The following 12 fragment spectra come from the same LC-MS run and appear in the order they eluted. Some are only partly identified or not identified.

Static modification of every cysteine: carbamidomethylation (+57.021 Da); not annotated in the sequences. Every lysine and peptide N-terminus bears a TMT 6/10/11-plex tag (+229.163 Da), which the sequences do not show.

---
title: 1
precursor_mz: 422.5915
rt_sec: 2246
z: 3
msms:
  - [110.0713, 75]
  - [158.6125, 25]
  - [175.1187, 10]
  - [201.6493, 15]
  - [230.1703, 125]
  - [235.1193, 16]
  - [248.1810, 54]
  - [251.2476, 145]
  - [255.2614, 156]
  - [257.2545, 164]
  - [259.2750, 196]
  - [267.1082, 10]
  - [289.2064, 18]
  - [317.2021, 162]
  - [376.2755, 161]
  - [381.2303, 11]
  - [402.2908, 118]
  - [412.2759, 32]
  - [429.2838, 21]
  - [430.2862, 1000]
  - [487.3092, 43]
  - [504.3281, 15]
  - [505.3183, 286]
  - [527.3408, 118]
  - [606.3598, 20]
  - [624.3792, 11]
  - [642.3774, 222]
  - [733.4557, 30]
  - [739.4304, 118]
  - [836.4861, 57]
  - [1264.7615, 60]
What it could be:
1. LSAIM(ox)EK (prob. 0.80)
2. other (prob. 0.20)
Ion assignments: 376.28 y1+ +K, 505.32 y2+ +E, 836.49 y5+ +AIM(ox), 430.29 b2+ +LS, 487.31 y2-H2O+, 412.28 b2-H2O+, 402.29 a2+, 230.17 intact tag

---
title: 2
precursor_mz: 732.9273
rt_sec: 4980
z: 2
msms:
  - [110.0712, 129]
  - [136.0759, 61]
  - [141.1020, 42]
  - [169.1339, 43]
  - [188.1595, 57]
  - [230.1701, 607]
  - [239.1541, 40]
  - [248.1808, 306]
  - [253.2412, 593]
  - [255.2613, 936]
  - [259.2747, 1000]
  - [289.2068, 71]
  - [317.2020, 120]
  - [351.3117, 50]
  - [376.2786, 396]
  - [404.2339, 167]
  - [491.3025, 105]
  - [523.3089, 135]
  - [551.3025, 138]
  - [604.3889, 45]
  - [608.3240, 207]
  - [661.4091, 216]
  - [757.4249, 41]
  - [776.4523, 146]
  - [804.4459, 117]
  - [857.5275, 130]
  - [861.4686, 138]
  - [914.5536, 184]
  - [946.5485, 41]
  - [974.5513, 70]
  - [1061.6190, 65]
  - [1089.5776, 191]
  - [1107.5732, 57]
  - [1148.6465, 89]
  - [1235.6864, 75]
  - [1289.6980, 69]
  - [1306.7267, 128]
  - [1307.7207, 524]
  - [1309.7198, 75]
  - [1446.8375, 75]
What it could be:
1. SSFGPVGLDK (prob. 0.99)
Modifications: only the fixed ones
Molecular formula: C61[13C]8H111N13[15N]2O19
Source protein: T-complex protein 1 subunit alpha (Tcp1, P11983)
Protein's organism: Mus musculus
Ion assignments: 376.28 y1+ +K, 491.30 y2+ +D, 604.39 y3+ +L, 661.41 y4+ +G, 857.53 y6+ +PV, 914.55 y7+ +G, 1061.62 y8+ +F, 1148.65 y9+ +S, 317.20 b1+ +S, 404.23 b2+ +S, 551.30 b3+ +F, 608.32 b4+ +G, 804.45 b6+ +PV, 861.47 b7+ +G, 974.55 b8+ +L, 1089.58 b9+ +D, 289.21 a1+, 523.31 a3+, 776.45 a6+, 230.17 intact tag

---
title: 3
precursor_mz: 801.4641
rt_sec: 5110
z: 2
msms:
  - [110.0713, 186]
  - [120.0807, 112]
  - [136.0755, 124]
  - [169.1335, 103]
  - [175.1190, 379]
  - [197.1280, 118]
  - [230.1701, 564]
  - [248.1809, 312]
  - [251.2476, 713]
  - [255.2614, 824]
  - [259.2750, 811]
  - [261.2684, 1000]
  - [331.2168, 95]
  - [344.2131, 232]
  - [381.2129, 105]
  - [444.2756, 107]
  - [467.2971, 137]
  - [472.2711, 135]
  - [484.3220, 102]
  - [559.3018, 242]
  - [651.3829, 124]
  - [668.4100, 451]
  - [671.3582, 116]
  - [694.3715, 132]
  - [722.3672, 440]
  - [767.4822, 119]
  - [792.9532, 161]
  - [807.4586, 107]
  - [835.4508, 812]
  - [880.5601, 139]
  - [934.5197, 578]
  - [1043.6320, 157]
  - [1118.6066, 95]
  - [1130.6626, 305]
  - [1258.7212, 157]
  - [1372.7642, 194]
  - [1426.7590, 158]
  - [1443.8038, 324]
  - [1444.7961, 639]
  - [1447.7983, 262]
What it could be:
1. NQSYLVPSPVLR (prob. 0.99)
Modifications: only the fixed ones
Molecular formula: C70[13C]4H121N18[15N]O20
Ion assignments: 175.12 y1+ +R, 484.32 y4+ +PVL, 668.41 y6+ +PS, 767.48 y7+ +V, 880.56 y8+ +L, 1043.63 y9+ +Y, 1130.66 y10+ +S, 1258.72 y11+ +Q, 344.21 b1+ +N, 472.27 b2+ +Q, 559.30 b3+ +S, 722.37 b4+ +Y, 835.45 b5+ +L, 934.52 b6+ +V, 1118.61 b8+ +PS, 467.30 y4-NH3+, 651.38 y6-NH3+, 444.28 a2+, 694.37 a4+, 807.46 a5+, 792.95 parent-NH3++, 169.13 internal VP-CO, 197.13 internal VP, 381.21 internal VPSP, 136.08 immonium Y, 230.17 intact tag

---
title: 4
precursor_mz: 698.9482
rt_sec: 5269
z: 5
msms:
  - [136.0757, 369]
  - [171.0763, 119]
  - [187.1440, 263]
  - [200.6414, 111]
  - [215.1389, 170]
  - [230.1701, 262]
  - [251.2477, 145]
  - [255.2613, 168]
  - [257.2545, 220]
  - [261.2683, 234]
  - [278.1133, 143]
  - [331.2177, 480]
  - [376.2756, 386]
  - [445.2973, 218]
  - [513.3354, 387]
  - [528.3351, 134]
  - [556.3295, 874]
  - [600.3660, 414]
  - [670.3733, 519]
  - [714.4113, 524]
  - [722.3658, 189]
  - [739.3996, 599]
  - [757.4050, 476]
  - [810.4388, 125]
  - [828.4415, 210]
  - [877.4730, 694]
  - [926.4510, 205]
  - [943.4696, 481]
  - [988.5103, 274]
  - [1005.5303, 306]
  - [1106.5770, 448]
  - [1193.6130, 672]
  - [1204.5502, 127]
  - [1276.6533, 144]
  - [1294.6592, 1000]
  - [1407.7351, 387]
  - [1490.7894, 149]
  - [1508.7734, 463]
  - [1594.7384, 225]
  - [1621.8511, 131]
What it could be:
1. TPQNSADCTYNLSSTLTLTSTQYNSHK (prob. 0.99)
Modifications: only the fixed ones
Molecular formula: C142[13C]8H238N38[15N]2O53S
Ion assignments: 376.28 y1+ +K, 513.34 y2+ +H, 600.37 y3+ +S, 714.41 y4+ +N, 877.47 y5+ +Y, 1005.53 y6+ +Q, 1106.58 y7+ +T, 1193.61 y8+ +S, 1294.66 y9+ +T, 1407.74 y10+ +L, 331.22 b1+ +T, 556.33 b3+ +PQ, 670.37 b4+ +N, 757.41 b5+ +S, 828.44 b6+ +A, 943.47 b7+ +D, 1204.55 b9+ +CT, 1594.74 b12+ +YNL, 988.51 y6-NH3+, 1276.65 y9-H2O+, 1490.79 y11-H2O+, 739.40 b5-H2O+, 810.44 b6-H2O+, 528.34 a3+, 187.14 internal TL-CO, 215.14 internal TL, 278.11 internal YN, 136.08 immonium Y, 230.17 intact tag

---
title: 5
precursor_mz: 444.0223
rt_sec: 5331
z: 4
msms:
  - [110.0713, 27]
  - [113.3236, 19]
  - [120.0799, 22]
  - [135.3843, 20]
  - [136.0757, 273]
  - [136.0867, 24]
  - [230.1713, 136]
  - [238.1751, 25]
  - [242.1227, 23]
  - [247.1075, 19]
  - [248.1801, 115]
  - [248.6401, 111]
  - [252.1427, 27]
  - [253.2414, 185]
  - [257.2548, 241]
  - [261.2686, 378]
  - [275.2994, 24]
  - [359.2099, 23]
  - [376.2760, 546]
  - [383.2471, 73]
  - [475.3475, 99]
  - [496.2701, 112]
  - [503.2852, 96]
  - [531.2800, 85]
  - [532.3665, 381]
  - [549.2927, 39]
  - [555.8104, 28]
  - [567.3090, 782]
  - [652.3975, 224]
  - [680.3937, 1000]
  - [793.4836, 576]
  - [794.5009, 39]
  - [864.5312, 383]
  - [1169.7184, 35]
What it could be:
1. EHALLAYTLGVK (prob. 0.99)
Modifications: only the fixed ones
Molecular formula: C77[13C]8H139N17[15N]2O21
Ion assignments: 376.28 y1+ +K, 475.35 y2+ +V, 238.18 y2++, 532.37 y3+ +G, 359.21 b1+ +E, 496.27 b2+ +H, 248.64 b2++, 567.31 b3+ +A, 680.39 b4+ +L, 793.48 b5+ +L, 864.53 b6+ +A, 549.29 b3-H2O+, 555.81 b8-H2O++, 652.40 a4+, 110.07 immonium H, 136.08 immonium Y, 230.17 intact tag

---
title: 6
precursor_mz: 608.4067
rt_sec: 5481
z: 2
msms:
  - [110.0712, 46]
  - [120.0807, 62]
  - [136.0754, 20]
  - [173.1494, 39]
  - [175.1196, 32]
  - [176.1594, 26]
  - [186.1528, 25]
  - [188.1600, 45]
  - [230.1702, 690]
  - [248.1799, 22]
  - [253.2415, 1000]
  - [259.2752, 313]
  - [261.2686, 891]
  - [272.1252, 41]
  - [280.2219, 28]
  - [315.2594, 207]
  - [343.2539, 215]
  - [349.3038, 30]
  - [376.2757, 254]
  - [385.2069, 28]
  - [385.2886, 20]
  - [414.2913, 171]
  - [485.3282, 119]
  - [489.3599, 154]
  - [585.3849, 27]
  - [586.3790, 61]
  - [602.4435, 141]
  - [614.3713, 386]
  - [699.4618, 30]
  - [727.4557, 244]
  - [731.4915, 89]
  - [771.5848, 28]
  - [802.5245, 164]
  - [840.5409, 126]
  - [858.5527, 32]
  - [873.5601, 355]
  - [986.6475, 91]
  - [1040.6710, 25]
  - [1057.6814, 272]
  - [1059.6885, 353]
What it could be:
1. IAAELLK (prob. 0.98)
Modifications: only the fixed ones
Molecular formula: C51[13C]8H104N10[15N]2O14
Ion assignments: 376.28 y1+ +K, 489.36 y2+ +L, 602.44 y3+ +L, 731.49 y4+ +E, 802.52 y5+ +A, 873.56 y6+ +A, 343.25 b1+ +I, 414.29 b2+ +A, 485.33 b3+ +A, 614.37 b4+ +E, 727.46 b5+ +L, 840.54 b6+ +L, 315.26 a1+, 586.38 a4+, 699.46 a5+, 272.13 internal AAE, 385.21 internal AAEL, 230.17 intact tag

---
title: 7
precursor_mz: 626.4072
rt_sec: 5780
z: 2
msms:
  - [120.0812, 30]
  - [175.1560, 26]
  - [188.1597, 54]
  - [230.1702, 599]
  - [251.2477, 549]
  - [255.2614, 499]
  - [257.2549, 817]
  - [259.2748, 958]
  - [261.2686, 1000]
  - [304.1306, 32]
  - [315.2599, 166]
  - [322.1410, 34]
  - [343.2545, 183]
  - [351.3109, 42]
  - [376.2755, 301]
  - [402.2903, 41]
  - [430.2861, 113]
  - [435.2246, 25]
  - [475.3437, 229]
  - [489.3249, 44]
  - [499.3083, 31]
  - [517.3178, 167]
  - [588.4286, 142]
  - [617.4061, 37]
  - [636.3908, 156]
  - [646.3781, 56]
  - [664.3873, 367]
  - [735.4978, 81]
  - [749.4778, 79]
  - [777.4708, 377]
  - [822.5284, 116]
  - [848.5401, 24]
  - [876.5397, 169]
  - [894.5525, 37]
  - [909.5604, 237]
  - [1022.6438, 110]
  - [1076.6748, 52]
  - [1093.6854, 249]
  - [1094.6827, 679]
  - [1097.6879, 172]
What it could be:
1. LSSFIVK (prob. 0.99)
Modifications: only the fixed ones
Molecular formula: C54[13C]8H104N10[15N]2O14
Source protein: Zinc finger and BTB domain-containing protein 25 (Zbtb25, G3UW50)
Protein's organism: Mus musculus
Ion assignments: 376.28 y1+ +K, 475.34 y2+ +V, 588.43 y3+ +I, 735.50 y4+ +F, 822.53 y5+ +S, 909.56 y6+ +S, 343.25 b1+ +L, 430.29 b2+ +S, 517.32 b3+ +S, 664.39 b4+ +F, 777.47 b5+ +I, 876.54 b6+ +V, 499.31 b3-H2O+, 646.38 b4-H2O+, 315.26 a1+, 402.29 a2+, 489.32 a3+, 636.39 a4+, 749.48 a5+, 848.54 a6+, 617.41 parent-H2O++, 304.13 internal SSF-H2O, 322.14 internal SSF, 435.22 internal SSFI, 120.08 immonium F, 230.17 intact tag

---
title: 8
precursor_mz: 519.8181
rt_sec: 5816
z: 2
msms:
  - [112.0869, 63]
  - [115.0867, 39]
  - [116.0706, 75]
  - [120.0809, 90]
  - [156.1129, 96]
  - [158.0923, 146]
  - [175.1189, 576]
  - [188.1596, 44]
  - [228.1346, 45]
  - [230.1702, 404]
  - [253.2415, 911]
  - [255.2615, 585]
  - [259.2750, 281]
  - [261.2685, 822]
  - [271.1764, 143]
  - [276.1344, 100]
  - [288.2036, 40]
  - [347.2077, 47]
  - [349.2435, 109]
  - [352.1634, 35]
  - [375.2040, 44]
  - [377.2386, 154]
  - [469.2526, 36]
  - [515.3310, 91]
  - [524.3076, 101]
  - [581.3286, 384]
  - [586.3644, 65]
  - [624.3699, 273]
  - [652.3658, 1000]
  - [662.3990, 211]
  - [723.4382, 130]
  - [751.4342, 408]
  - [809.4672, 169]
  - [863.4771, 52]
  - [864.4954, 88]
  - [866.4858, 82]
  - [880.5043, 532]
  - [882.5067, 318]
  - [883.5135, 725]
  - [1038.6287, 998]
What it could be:
1. FFGAVLR (prob. 0.99)
Modifications: only the fixed ones
Molecular formula: C48[13C]4H80N11[15N]O10
Source protein: Prolyl 3-hydroxylase 1 (P3h1, Q3V1T4)
Protein's organism: Mus musculus
Ion assignments: 175.12 y1+ +R, 288.20 y2+ +L, 515.33 y5+ +GAV, 662.40 y6+ +F, 377.24 b1+ +F, 524.31 b2+ +F, 581.33 b3+ +G, 652.37 b4+ +A, 751.43 b5+ +V, 158.09 y1-NH3+, 271.18 y2-NH3+, 349.24 a1+, 624.37 a4+, 723.44 a5+, 1038.63 parent+, 228.13 internal GAV, 276.13 internal FGA, 375.20 internal FGAV, 112.09 immonium R-NH3, 120.08 immonium F, 230.17 intact tag

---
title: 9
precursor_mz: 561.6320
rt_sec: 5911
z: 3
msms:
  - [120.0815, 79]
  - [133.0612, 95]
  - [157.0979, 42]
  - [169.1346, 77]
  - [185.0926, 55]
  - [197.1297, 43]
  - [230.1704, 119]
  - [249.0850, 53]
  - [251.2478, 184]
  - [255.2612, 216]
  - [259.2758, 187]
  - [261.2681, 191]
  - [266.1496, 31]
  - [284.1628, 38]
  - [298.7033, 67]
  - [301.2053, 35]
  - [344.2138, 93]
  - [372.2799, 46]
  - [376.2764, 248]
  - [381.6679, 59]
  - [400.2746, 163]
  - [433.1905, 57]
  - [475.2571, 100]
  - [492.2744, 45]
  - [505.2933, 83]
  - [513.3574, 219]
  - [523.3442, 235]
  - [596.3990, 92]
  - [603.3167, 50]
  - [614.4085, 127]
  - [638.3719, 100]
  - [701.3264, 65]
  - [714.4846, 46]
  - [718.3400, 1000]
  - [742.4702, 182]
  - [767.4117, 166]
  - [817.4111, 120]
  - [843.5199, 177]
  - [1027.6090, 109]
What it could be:
1. NMQDVVEDFK (prob. 0.99)
Modifications: only the fixed ones
Molecular formula: C68[13C]8H121N15[15N]2O23S
Source protein: Keratin, type II cytoskeletal 7 (Krt7, Q9DCV7)
Protein's organism: Mus musculus
Ion assignments: 376.28 y1+ +K, 523.34 y2+ +F, 638.37 y3+ +D, 767.41 y4+ +E, 344.21 b1+ +N, 475.26 b2+ +M, 603.32 b3+ +Q, 718.34 b4+ +D, 817.41 b5+ +V, 120.08 immonium F, 230.17 intact tag

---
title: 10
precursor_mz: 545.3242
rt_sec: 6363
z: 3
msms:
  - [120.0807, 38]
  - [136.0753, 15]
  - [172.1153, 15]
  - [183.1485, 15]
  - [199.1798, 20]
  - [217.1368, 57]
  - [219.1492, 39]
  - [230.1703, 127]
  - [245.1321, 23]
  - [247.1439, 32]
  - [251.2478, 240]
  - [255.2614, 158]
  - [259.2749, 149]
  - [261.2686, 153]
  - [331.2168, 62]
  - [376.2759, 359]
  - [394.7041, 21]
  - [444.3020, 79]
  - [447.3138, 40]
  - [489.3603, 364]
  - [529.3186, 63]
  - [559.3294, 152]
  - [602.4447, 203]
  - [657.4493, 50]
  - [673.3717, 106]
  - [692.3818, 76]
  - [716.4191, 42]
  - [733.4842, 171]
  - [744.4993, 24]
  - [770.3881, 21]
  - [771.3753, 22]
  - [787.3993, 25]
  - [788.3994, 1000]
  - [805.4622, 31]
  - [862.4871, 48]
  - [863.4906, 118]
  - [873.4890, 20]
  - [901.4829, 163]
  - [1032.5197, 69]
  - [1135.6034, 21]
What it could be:
1. TLDNDIMLIK (prob. 0.99)
Modifications: only the fixed ones
Molecular formula: C67[13C]8H130N14[15N]2O21S
Ion assignments: 376.28 y1+ +K, 489.36 y2+ +I, 602.44 y3+ +L, 733.48 y4+ +M, 331.22 b1+ +T, 444.30 b2+ +L, 559.33 b3+ +D, 673.37 b4+ +N, 788.40 b5+ +D, 901.48 b6+ +I, 1032.52 b7+ +M, 529.32 y7-H2O++, 770.39 b5-H2O+, 771.38 b5-NH3+, 873.49 a6+, 217.14 internal IM-CO, 245.13 internal IM, 230.17 intact tag

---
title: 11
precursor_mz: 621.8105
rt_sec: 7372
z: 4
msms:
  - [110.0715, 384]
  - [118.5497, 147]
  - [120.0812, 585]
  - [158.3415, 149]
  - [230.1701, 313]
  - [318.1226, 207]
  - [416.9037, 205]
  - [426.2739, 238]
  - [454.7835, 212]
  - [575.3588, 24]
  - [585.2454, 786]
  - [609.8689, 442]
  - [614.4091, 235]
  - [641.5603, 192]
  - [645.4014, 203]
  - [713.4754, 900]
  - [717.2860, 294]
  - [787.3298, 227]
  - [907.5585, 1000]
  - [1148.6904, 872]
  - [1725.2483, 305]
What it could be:
1. VLTAVHGIQSAFDEAMSYCR (prob. 0.90)
Modifications: only the fixed ones
Molecular formula: C105[13C]4H171N28[15N]O33S2
Source protein: Mediator of RNA polymerase II transcription subunit 6 (Med6, Q921D4)
Protein's organism: Mus musculus
Ion assignments: 585.25 y4+, 787.33 y6+ +AM, 614.41 b4+, 713.48 b5+ +V, 907.56 b7+ +HG, 1148.69 b9+ +IQ, 318.12 y2-NH3+, 110.07 immonium H, 120.08 immonium F, 230.17 intact tag

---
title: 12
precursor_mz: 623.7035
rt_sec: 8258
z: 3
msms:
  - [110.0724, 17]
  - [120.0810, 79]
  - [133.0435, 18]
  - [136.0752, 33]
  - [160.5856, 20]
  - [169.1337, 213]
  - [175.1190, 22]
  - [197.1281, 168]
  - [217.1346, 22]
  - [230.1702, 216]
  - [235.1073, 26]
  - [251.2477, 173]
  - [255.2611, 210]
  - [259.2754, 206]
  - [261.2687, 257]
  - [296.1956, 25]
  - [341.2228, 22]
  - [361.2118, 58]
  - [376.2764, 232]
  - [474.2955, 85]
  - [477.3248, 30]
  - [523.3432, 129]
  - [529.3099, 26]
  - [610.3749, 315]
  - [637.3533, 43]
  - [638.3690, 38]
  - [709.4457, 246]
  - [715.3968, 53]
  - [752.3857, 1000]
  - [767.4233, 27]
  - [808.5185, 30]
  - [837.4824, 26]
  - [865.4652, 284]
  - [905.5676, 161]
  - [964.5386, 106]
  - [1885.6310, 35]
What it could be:
1. MLYDIVPVVSFK (prob. 0.99)
Modifications: only the fixed ones
Molecular formula: C84[13C]8H147N15[15N]2O21S
Source protein: Nucleotidyltransferase MB21D2 (Mb21d2, Q8C525)
Protein's organism: Mus musculus
Ion assignments: 376.28 y1+ +K, 523.34 y2+ +F, 610.37 y3+ +S, 709.45 y4+ +V, 808.52 y5+ +V, 905.57 y6+ +P, 361.21 b1+ +M, 474.30 b2+ +L, 637.35 b3+ +Y, 752.39 b4+ +D, 865.47 b5+ +I, 964.54 b6+ +V, 169.13 internal VP-CO, 197.13 internal VP, 235.11 internal SF, 296.20 internal VPV, 120.08 immonium F, 136.08 immonium Y, 230.17 intact tag

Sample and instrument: Organism of origin: Mus musculus. Organoids lysed in NTEN buffer with protease/phosphatase inhibitors; immunoprecipitation with MED1, MED12, ARID1A or IgG on Protein A/G Dynabeads; TMT isobaric labelling; MS2 acquisition on Orbitrap Exploris 480. Sample conditions: material: small intestinal organoids. Digestion protease: trypsin. Tandem mass spectra were obtained on Orbitrap Exploris 480.